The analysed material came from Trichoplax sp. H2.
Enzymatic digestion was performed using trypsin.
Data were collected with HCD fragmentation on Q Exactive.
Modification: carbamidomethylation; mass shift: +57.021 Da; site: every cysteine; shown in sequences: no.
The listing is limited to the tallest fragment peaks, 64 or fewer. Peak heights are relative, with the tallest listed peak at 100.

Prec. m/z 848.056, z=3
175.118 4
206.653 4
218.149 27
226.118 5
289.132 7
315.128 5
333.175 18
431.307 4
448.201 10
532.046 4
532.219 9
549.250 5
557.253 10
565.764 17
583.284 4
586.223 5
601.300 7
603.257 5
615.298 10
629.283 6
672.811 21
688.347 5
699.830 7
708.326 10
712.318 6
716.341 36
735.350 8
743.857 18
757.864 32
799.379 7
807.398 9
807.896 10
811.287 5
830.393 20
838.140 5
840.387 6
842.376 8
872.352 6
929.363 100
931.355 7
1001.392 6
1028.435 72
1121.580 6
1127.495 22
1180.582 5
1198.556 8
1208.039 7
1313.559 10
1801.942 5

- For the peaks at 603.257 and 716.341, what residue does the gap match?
  The gap equals 113.084 and corresponds to leucine or isoleucine (L/I), which has a residue mass of 113.084.

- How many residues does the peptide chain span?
  23 amino acid residues.

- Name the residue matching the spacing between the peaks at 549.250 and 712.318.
  The residue mass of tyrosine (Y) is 163.063, which matches the gap of 163.068.

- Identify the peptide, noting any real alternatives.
  KCNEAINKGDVDAVVGCYTDDAK
Est. probability: 0.99

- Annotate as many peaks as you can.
  929.363 → y8
1028.435 → y9
716.341 → b6
757.864 → b14^2
218.149 → y2
1127.495 → y10
672.811 → b12^2
830.393 → b7
333.175 → y3
565.764 → b10^2
615.298 → b11^2
1313.559 → y12
708.326 → b13^2
557.253 → b10-NH3^2
807.896 → b15^2 13C
448.201 → y4
532.219 → b4
807.398 → b15^2
842.376 → precursor-NH3^3
1198.556 → y11
289.132 → b2
872.352 → y7
712.318 → y6
603.257 → b5
549.250 → y5
586.223 → b5-NH3
315.128 → int(NEA)

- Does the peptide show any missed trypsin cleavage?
  The chain stayed uncut after K1 and K8, which makes 2.

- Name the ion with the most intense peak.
  m/z: 929.363 | Ion: y8 | Description: the last 8 residues (GCYTDDAK), charge 1+

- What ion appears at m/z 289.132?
  The peak at m/z 289.132 is assigned to b2, which represents the first 2 residues (KC), charge 1+.

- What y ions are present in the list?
  y2, y3, y4, y5, y6, y7, y8, y9, y10, y11 and y12.